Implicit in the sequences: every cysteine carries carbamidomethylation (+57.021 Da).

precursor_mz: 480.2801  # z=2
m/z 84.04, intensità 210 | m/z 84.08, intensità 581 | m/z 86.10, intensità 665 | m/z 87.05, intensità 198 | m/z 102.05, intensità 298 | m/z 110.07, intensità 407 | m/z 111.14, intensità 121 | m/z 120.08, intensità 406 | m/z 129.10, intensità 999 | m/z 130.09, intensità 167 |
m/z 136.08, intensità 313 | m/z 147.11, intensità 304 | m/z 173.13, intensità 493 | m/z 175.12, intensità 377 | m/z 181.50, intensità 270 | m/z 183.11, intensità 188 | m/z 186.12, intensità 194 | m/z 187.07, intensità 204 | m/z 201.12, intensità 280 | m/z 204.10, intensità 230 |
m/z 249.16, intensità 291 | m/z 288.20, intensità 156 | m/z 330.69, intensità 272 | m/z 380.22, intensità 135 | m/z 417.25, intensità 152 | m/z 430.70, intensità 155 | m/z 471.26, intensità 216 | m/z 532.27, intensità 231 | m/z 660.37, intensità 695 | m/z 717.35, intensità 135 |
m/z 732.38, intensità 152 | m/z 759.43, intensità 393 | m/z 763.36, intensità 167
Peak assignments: 175.12 (y1 +R); 288.20 (y2 +L); 417.25 (y3 +E); 532.27 (y4 +D); 660.37 (y5 +K); 330.69 (y5^2+); 759.43 (y6 +V); 380.22 (y6^2+); 201.12 (b2 +VT); 183.11 (b2-H2O); 173.13 (a2); 84.04 (imm(E-H2O)); 84.08 (imm(K-NH3)); 86.10 (imm(L/I)); 102.05 (imm(E))
Suggested sequence: VTVKDELR
Estimated probability: 0.99
Modified residues: none
Chemical formula: C41H74N12O14
Monoisotopic mass: 958.5447 Da
Precursor mass error: +0.9 ppm
Matched intensity: 51%
Bond coverage: 6 of 7
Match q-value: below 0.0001
Taxon: Toxoplasma gondii

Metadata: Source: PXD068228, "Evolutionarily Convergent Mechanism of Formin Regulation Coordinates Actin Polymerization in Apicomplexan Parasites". The sample was obtained from Toxoplasma gondii ME49. The sample: strain: ME49; extract: in-gel tryptic digest. Peptides were generated by digestion with trypsin. Acquisition was done on Orbitrap Eclipse.